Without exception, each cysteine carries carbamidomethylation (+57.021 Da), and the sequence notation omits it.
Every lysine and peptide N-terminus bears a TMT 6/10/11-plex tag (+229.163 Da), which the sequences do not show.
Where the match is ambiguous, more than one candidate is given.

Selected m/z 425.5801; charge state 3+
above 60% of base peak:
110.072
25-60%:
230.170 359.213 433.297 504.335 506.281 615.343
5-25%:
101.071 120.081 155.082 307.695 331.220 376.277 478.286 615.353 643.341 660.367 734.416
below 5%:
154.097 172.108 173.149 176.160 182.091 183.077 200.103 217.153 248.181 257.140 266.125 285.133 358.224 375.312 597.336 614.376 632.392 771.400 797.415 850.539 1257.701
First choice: EFHQAGK
Conf.: high
Mods: only the fixed ones
Chemical formula: C52[13C]8H93N13[15N]2O15
Theoretical neutral mass: 1273.7185 Da
Precursor error: +0.0 ppm
Intensity explained: 83%
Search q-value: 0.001
Species: Homo sapiens
Observed mass: 1273.718 Da
Order not fixed by the main ion series: none
Peaks accounted for: immonium Q 101.071, immonium H 110.072, immonium F 120.081, int QA-CO 172.108, int QA 200.103, y2^2+ 217.153, cleaved tag 230.170, int FH-CO 257.140, int HQ 266.125, int FH 285.133, a1 331.220, b1 359.213, y1 376.277, y2 433.297, a2 478.286, y3 504.335, b2 506.281, a3 615.343, y4 632.392, b3 643.341, b4 771.400

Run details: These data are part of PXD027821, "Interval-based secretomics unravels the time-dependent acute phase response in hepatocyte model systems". Sample species: Homo sapiens. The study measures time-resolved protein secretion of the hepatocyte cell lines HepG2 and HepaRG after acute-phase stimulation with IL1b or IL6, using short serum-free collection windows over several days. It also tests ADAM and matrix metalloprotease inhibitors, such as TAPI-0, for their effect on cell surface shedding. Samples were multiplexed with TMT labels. Sample details: material: secretome (cell culture supernatant). The proteins were cleaved with trypsin. Note that the instrument was Q Exactive.